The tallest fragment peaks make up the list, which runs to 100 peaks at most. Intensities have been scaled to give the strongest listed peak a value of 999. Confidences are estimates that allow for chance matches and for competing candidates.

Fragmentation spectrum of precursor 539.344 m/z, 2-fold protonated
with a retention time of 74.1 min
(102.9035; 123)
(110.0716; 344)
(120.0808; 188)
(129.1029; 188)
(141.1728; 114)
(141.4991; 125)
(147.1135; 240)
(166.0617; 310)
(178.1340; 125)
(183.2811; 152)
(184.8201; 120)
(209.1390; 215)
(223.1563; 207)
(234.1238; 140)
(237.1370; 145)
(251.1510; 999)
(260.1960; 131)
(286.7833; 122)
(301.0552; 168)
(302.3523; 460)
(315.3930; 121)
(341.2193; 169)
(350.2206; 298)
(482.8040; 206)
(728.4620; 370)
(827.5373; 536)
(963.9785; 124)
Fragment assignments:
y(1): 147.1135
y(2): 260.1960
y(6): 728.4620
y(7): 827.5373
y(8)^2: 482.8040
b(2): 251.1510
b(3): 350.2206
y(1)-H2O: 129.1029
a(2): 223.1563
int(HV-CO): 209.1390
int(HV): 237.1370
int(VLQ): 341.2193
imm(H): 110.0716
Interpretation: LHVLQLNIK
Confidence in the match: 0.99
Measured neutral mass: 1076.673 Da
Stretches of unproven order: L4-N7

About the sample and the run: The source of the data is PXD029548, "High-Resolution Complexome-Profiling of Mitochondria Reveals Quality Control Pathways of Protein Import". Taxon: Saccharomyces cerevisiae. The sample: material: isolated mitochondria; extract: digitonin-solubilised protein complexes, blue native gel slice; fraction: gel slice 113. Enzyme used for proteolysis: trypsin. For these measurements the instrument was Orbitrap Exploris 480.